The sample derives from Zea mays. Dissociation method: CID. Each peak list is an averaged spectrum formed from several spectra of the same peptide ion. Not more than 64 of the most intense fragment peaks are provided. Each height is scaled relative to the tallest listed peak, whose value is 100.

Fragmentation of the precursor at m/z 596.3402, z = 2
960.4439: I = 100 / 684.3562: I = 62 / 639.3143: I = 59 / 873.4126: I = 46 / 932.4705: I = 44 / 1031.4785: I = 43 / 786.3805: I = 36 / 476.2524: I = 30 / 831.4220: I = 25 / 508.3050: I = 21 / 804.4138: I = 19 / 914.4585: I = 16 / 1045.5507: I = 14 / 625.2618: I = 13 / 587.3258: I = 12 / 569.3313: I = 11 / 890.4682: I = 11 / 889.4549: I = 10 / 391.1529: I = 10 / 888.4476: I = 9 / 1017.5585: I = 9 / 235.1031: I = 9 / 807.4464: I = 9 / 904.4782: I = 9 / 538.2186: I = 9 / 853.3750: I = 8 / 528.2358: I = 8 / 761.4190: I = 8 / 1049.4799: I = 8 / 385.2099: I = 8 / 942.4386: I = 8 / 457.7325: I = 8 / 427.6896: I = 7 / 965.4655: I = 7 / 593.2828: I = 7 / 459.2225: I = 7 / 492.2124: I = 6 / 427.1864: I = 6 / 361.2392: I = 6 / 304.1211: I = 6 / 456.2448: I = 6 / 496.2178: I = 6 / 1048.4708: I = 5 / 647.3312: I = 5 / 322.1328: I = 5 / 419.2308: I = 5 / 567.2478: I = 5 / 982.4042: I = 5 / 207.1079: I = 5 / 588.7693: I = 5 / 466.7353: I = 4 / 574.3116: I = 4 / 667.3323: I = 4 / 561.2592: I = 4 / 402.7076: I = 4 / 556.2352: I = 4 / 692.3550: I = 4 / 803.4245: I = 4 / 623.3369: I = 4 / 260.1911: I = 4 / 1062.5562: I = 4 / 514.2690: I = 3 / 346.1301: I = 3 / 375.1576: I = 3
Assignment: RIDAIDFTIK
Match confidence: 0.99
Elemental formula: C54H90N14O16; Intensity explained: 33%; Bond coverage: 7 of 9; Organism: Zea mays; Residues the ladder does not order: R1-D3
Labelled peaks:
y2	260.1911
y3	361.2392
b3	385.2099
b4	456.2448
b8-H2O^2	457.7325
b8^2	466.7353
y4	508.3050
b9-H2O^2	514.2690
b5	569.3313
p-H2O^2	587.3258
y5	623.3369
b6-NH3	667.3323
b6	684.3562
a7	803.4245
y7	807.4464
b7	831.4220
a8	904.4782
b8-H2O	914.4585
b8	932.4705
a9	1017.5585
b9	1045.5507